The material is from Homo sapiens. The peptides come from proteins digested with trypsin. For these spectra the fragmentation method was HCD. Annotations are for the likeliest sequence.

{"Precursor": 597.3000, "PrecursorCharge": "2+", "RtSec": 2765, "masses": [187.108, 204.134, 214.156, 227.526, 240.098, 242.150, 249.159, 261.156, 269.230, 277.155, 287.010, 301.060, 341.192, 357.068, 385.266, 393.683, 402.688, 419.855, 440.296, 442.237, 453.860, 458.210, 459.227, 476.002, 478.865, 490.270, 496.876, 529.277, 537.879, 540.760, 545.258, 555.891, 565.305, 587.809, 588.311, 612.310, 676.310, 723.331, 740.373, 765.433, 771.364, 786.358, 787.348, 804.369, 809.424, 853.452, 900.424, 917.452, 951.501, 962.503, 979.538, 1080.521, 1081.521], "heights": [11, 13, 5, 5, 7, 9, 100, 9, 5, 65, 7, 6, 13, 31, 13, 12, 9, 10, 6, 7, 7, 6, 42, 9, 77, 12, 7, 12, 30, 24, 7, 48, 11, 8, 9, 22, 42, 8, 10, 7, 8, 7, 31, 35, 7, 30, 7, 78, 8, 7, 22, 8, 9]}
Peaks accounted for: 204.13 = y2+ +GK; 341.19 = y3+ +H; 442.24 = y4+ +T; 529.28 = y5+ +S; 676.31 = y6+ +M(ox); 804.37 = y7+ +Q; 402.69 = y7++; 917.45 = y8+ +L; 459.23 = y8++; 1080.52 = y9+ +Y; 540.76 = y9++; 277.16 = b2+ +LY; 187.11 = y2-NH3+; 612.31 = y6-CH4SO+; 740.37 = y7-CH4SO+; 786.36 = y7-H2O+; 787.35 = y7-NH3+; 393.68 = y7-H2O++; 853.45 = y8-CH4SO+; 900.42 = y8-NH3+; 249.16 = a2+; 565.31 = prec-CH4SO++; 214.16 = int LQ-CO; 242.15 = int LQ; 1081.52 = y9+ isotope
Peptide call: LYLQM(ox)STHGK
Reliability: 99%
Next best: n/a
Modifications: oxidation on M5 | Molecular formula: C52H84N14O16S | Bonds covered: 8 of 9 | Protein's organism: Homo sapiens | Observed mass: 1192.585 Da | Residues the ladder does not order: G9-K10